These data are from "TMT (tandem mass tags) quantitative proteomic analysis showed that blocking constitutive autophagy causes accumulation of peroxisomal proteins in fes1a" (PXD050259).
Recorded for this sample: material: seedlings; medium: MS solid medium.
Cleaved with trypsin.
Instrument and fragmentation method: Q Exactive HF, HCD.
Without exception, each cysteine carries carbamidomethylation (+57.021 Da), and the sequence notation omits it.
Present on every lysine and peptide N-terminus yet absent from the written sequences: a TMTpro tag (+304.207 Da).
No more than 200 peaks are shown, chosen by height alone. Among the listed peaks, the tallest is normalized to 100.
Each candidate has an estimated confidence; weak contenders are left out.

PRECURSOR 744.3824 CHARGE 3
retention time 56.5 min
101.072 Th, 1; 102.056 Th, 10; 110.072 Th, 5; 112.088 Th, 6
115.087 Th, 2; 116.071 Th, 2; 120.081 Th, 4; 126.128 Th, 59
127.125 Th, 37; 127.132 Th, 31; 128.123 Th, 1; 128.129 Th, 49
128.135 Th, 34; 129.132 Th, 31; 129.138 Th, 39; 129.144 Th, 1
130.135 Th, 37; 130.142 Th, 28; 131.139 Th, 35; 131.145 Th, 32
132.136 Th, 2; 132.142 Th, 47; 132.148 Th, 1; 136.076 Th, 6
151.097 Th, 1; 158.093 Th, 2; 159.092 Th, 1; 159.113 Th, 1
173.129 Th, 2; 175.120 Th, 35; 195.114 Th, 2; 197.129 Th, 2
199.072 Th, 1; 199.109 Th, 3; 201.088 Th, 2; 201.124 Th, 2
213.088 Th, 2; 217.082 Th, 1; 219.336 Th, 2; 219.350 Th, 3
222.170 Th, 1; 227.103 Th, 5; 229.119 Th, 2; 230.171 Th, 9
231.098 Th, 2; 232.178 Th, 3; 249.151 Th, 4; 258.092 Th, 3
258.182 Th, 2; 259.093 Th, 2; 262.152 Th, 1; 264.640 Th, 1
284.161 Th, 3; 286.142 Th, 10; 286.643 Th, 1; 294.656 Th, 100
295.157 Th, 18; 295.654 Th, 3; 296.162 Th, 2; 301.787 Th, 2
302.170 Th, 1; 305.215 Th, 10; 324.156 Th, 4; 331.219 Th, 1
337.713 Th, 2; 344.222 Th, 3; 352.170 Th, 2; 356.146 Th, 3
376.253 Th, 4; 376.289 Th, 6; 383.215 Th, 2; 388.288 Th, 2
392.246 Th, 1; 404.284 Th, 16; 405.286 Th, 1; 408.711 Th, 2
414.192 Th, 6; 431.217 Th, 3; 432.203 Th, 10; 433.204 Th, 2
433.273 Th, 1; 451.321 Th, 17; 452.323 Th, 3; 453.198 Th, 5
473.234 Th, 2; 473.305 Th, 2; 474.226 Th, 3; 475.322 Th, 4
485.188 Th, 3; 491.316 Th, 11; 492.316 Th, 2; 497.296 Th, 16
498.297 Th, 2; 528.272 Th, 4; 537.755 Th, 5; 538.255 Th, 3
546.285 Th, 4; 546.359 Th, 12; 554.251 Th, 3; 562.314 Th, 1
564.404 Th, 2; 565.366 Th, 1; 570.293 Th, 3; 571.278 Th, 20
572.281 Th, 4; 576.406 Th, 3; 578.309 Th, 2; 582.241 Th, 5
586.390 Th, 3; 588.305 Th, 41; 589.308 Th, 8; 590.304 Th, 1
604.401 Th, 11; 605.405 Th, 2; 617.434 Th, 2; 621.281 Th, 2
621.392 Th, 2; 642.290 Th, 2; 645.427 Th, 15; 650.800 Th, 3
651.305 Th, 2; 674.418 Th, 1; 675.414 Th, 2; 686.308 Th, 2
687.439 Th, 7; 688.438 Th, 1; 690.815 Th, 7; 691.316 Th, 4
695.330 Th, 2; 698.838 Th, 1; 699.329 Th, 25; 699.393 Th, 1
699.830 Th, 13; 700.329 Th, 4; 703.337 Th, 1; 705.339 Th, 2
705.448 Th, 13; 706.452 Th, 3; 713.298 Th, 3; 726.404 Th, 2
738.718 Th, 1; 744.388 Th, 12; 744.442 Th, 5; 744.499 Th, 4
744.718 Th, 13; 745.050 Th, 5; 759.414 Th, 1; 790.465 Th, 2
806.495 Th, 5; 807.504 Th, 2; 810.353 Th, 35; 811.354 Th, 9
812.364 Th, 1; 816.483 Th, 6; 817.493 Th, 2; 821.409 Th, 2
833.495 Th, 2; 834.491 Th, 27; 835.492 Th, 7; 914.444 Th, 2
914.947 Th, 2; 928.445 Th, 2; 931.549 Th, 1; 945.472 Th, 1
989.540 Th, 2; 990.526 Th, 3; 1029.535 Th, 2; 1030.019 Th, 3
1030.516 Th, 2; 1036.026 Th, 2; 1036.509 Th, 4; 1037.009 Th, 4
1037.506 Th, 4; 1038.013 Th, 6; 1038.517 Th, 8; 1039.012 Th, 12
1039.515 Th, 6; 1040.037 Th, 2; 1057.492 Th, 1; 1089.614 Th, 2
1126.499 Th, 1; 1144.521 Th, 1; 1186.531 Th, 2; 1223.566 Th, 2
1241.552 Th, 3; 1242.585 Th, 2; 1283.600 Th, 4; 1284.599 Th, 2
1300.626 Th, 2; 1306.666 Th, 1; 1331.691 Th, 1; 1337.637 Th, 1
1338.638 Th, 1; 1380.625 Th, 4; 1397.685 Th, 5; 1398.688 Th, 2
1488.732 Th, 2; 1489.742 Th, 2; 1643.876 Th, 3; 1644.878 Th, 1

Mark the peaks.
y1+ (175.12), y2+ (331.22), y4+ (588.31), y4++ (294.66), y5+ (703.34), y5++ (352.17), y6++ (408.71), y7++ (473.23), y8++ (537.76), y10++ (650.80), y11++ (699.33), b1+ (404.28), b2+ (491.32), b3+ (604.40), b4+ (705.45), b5+ (834.49), b6+ (931.55), y1-NH3+ (158.09), y3-NH3+ (474.23), y4-H2O+ (570.29), y4-NH3+ (571.28), y4-NH3++ (286.14), y5-NH3+ (686.31), y10-NH3++ (642.29), y11-NH3+ (1380.63), y11-NH3++ (690.82), b2-H2O+ (473.31), b3-H2O+ (586.39), b4-H2O+ (687.44), b5-H2O+ (816.48), a1+ (376.29), a3+ (576.41), a5+ (806.50), prec+++ (744.39), SL-CO internal (173.13), PP internal (195.11), EP-CO internal (199.11), SL internal (201.12), DP internal (213.09), EP internal (227.10), ID internal (229.12), TE internal (231.10), PC internal (258.09), EE internal (259.09), SLT-H2O internal (284.16), SLT internal (302.17), EPP internal (324.16), PEE internal (356.15), PCR internal (414.19), SLTE internal (431.22), EPPE internal (453.20), PEEE internal (485.19), PPEEE internal (582.24), PPEEEI internal (695.33), PEEEID internal (713.30), E immonium (102.06), R-NH3 immonium (112.09), whole tag (305.22), reporter (126.13), reporter (127.13), reporter (127.13), reporter (128.12), reporter (128.13), reporter (128.14), reporter (129.13), reporter (129.14), reporter (129.14), reporter (130.14), reporter (130.14), reporter (131.14), reporter (131.15), reporter (132.14), reporter (132.14), reporter (132.15), y4-NH3++ 13C (286.64), y4++ 13C (295.16), b1+ 13C (405.29), b2+ 13C (492.32), y8++ 13C (538.26), y4-NH3+ 13C (572.28), y4+ 13C (589.31), b3+ 13C (605.41), y10++ 13C (651.31), b4-H2O+ 13C (688.44), y11-NH3++ 13C (691.32), y11++ 13C (699.83), y11++ 13C2 (700.33), b4+ 13C (706.45), prec+++ 13C (744.72), prec+++ 13C2 (745.05), a5+ 13C (807.50), b5-H2O+ 13C (817.49), b5+ 13C (835.49)

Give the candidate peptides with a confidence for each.
VSLTEPPEEEIDPCRR
Probability: 99%